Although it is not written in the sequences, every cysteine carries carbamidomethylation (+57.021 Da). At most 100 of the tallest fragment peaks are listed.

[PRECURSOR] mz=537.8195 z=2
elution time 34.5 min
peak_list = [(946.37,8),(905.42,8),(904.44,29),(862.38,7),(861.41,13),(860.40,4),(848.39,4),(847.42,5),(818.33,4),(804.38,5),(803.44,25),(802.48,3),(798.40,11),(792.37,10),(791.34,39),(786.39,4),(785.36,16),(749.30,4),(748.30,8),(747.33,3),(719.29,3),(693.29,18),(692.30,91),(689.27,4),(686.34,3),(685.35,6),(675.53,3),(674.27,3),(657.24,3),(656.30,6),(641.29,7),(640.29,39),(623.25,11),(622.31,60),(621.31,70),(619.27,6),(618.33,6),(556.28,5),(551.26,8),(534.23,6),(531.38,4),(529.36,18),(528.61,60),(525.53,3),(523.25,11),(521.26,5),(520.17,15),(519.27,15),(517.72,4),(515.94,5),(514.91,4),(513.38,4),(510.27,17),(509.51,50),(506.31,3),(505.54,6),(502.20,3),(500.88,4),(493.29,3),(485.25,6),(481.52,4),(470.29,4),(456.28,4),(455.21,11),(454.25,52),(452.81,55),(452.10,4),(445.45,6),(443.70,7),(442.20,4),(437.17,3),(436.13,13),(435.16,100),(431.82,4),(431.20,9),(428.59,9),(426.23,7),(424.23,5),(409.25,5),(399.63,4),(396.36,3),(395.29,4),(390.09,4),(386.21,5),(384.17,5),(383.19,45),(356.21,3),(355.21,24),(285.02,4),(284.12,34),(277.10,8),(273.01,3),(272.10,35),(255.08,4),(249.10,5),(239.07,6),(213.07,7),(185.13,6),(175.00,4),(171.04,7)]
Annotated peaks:
435.16	y_3
692.30	y_6
621.31	y_5
528.61	prec-H2O 2+
452.81	y_8 2+
454.25	b_5
383.19	b_4
640.29	b_7
791.34	y_7
272.10	y_2
284.12	b_3
904.44	y_8
803.44	b_8
355.21	a_4
693.29	y_6 M+1
785.36	b_8-H2O
436.13	y_3 M+1
523.25	b_6-H2O
455.21	b_5 M+1
792.37	y_7 M+1
905.42	y_8 M+1
641.29	b_7 M+1
171.04	b_2
534.23	y_4
384.17	b_4 M+1
804.38	b_8 M+1
175.00	y_1
786.39	b_8-H2O M+1
255.08	y_2-NH3
674.27	y_6-H2O
Candidate: AVLVASVYPR
Confidence in the match: very strong, 99%
Alternatives: none in contention
Calculated mass: 1073.6233 Da
Matched intensity: 62%
Order not fixed by the main ion series: A1-V2

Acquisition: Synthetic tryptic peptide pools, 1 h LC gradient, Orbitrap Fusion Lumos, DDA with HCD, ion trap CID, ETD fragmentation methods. Sample details: run type: standard; material: synthetic tryptic peptide pool. Fragmentation was carried out by CID. The fragment scans are low resolution (about ±0.5 m/z). The sample consists of synthetic peptides.